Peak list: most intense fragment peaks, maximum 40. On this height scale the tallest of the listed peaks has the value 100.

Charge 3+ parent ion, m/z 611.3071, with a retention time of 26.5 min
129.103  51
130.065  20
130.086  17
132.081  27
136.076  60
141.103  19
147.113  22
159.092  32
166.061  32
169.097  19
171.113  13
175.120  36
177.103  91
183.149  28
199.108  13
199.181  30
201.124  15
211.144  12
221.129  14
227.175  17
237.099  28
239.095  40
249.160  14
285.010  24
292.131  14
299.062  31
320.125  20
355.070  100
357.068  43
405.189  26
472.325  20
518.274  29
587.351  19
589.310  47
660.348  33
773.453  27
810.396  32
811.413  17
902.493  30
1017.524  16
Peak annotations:
mz,ion
147.113,y1
199.108,y3²⁺
810.396,y7
166.061,b1
237.099,b2
405.189,b4
518.274,b5
589.310,b6
660.348,b7
129.103,y1-H2O
130.086,y1-NH3
136.076,imm(Y)
Interpretation: (fo)-HAPALAAFTNPTTNSYK
Probability correct: 85%
Could also be: something unlisted 15%
Chemical formula: C82H122N22O26 | Matched intensity: 33% | Bonds covered: 9 of 16 | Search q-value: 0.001 | Protein match: Glutamine synthetase (glnA, A0A0K2G9R8) | Protein's organism: Nitrospira moscoviensis | Neutral mass: 1830.899 Da

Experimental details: This sample is of Nitrospira moscoviensis origin. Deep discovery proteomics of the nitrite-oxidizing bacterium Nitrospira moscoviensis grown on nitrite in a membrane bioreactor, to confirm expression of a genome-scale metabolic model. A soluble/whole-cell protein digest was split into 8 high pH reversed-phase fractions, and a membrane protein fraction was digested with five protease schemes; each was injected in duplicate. Recorded for this sample: strain: M-1; genome: NZ_CP011801.1; material: cells; medium: NOB mineral salts medium with nitrite; setting: membrane bioreactor, steady state; extract: membrane protein fraction (DDM solubilised). The peptides result from digestion with trypsin. MS instrument: Q Exactive.